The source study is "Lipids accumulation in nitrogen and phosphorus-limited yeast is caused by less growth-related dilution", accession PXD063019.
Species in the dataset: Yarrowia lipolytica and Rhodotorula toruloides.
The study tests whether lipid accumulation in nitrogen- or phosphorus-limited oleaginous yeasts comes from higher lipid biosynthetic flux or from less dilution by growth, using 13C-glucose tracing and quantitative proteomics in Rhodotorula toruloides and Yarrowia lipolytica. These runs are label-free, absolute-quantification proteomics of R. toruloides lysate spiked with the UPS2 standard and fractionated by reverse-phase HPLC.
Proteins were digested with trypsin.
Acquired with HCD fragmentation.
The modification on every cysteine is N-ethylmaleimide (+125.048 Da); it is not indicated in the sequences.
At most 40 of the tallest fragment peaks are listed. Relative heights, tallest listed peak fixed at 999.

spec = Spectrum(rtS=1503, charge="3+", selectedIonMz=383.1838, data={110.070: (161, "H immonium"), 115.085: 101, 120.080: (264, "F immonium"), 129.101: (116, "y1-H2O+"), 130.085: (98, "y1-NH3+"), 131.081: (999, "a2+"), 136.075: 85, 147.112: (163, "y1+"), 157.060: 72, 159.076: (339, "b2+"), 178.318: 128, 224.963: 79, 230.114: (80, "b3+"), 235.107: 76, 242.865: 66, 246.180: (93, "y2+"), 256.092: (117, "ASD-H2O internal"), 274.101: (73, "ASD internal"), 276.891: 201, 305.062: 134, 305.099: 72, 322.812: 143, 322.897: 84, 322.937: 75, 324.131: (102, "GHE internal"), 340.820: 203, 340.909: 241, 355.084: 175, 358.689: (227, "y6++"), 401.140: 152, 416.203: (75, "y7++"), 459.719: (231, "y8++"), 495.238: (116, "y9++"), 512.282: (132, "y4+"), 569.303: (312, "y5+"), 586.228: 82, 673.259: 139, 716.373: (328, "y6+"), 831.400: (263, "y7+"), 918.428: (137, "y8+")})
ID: SAASDFGHEVK (0.99)
Modified residues: none
Elemental formula: C49H74N14O18
Monoisotopic mass: 1146.5306 Da
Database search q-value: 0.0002
Precursor neutral mass: 1146.530 Da
Residues whose order the peaks leave open: S1-A2, H8-E9